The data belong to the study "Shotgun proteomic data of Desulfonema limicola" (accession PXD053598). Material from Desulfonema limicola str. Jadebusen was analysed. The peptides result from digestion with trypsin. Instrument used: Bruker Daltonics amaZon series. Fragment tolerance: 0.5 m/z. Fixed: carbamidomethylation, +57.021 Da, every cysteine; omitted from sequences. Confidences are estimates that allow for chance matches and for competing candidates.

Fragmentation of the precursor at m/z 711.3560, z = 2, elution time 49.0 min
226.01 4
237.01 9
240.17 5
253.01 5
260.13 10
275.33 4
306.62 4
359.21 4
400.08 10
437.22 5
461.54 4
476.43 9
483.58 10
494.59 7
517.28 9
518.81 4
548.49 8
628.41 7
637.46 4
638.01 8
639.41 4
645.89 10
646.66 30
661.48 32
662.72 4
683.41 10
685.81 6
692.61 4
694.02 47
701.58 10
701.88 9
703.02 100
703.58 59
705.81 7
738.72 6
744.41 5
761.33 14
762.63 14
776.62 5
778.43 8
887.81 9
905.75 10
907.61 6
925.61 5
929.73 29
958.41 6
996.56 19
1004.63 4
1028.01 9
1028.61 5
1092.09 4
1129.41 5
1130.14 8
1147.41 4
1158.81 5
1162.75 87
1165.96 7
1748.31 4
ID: MQASVEDISSVKK (0.99)
Modifications: none | Molecular formula: C59H104N16O22S | Theoretical neutral mass: 1420.7232 Da | Share of listed intensity explained: 31% | Bonds covered: 9 of 12 | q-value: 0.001 | Observed mass: 1420.697 Da | Stretches of unproven order: A3-S4, S10-V11
Peak identities: b2 at 260.13; y2 at 275.33; b4-H2O at 400.08; y4 at 461.54; b5 at 517.28; y5 at 548.49; b6-H2O at 628.41; y12 2+ at 645.89; y6 at 661.48; b7-NH3 at 744.41; b7 at 761.33; y7 at 776.62; y8 at 905.75; y9 at 1004.63; b11-H2O at 1129.41; b11 at 1147.41; y11 at 1162.75